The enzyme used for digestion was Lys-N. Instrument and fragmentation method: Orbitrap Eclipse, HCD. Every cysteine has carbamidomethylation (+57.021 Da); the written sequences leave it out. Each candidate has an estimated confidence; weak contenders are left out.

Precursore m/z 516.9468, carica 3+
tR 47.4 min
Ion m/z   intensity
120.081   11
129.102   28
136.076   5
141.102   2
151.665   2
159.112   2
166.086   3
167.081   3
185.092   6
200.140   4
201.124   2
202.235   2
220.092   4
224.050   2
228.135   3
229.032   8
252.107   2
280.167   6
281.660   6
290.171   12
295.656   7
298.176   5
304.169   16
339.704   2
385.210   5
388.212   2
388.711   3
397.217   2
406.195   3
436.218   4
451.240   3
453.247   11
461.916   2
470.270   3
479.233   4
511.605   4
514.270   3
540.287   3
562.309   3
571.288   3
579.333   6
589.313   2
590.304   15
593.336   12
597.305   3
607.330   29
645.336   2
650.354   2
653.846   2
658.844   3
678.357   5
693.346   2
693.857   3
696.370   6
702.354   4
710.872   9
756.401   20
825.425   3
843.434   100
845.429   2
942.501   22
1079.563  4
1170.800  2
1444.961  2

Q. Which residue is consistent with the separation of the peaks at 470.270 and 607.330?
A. The step is 137.060; histidine (H) has residue mass 137.059 and matches it.

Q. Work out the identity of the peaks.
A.
- 166.086: y1+ +F
- 593.336: y5+
- 756.401: y6+ +Y
- 843.434: y7+ +S
- 942.501: y8+ +V
- 1079.563: y9+ +H
- 540.287: y9++
- 597.305: y10++ +N
- 653.846: y11++ +L
- 710.872: y12++ +N
- 470.270: b4+
- 607.330: b5+ +H
- 304.169: b5++
- 397.217: b7++ +VS
- 825.425: y7-H2O+
- 645.336: y11-NH3++
- 702.354: y12-NH3++
- 453.247: b4-NH3+
- 589.313: b5-H2O+
- 590.304: b5-NH3+
- 295.656: b5-NH3++
- 388.212: b7-H2O++
- 388.711: b7-NH3++
- 579.333: a5+
- 200.140: internal NL-CO
- 228.135: internal NL
- 252.107: internal NH
- 479.233: internal NLNH
- 120.081: imm. F
- 136.076: imm. Y

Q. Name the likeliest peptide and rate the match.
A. KNLNHVSYGRLTF (high, 99%)